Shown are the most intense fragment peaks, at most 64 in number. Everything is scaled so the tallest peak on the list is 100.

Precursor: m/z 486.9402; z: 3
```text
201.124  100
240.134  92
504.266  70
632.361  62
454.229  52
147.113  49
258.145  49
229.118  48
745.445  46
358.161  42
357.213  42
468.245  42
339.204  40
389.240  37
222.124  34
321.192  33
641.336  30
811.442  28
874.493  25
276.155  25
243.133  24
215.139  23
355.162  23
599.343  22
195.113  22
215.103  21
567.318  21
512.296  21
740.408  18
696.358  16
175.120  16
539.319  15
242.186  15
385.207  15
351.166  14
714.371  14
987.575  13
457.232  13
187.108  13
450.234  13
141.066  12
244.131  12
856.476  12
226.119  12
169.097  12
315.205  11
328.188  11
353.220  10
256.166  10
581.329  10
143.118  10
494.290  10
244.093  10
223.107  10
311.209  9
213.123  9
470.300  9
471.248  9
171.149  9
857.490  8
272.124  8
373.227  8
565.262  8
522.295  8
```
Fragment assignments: y1 147.113, y2 276.155, y3 389.240, y4 504.266, y5 632.361, y6 745.445, y6 2+ 373.227, y7 874.493, y8 987.575, y8 2+ 494.290, b2 258.145, b3 357.213, b6 714.371, y7-H2O 856.476, b2-H2O 240.134, b3-H2O 339.204, b4-H2O 454.229, b5-H2O 567.318, b6-H2O 696.358, VD-CO internal 187.108, DL-CO internal 201.124, VD internal 215.103, LE-CO internal 215.139, DL internal 229.118, LK internal 242.186, LE internal 243.133, KD internal 244.131, VDL internal 328.188, DLE internal 358.161, VDLE internal 457.232, LKDL internal 470.300, DLEL internal 471.248
Candidate: EKVDLELKDLEK
Est. probability: 0.99
Runners-up: none in contention
PTMs: none
Calculated mass: 1457.7977 Da
Intensity explained: 67%
Backbone bonds with an ion: 10 of 11
Source protein: ATP synthase subunit d, mitochondrial (MMYC01_209026, A0A175VUU8)
Location: 108-119

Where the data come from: The sample was sourced from Madurella mycetomatis. Sample details: strain: MM55; material: mycelia; treatment: iron limitation; time: 7 days; medium: iron-deplete yeast nitrogen base with glucose and glutamine, pH 6.5; extract: SDS lysate, FASP tryptic digest. Proteins were cut into peptides with trypsin. The fragmentation method was HCD, and the measurements were made on Q Exactive.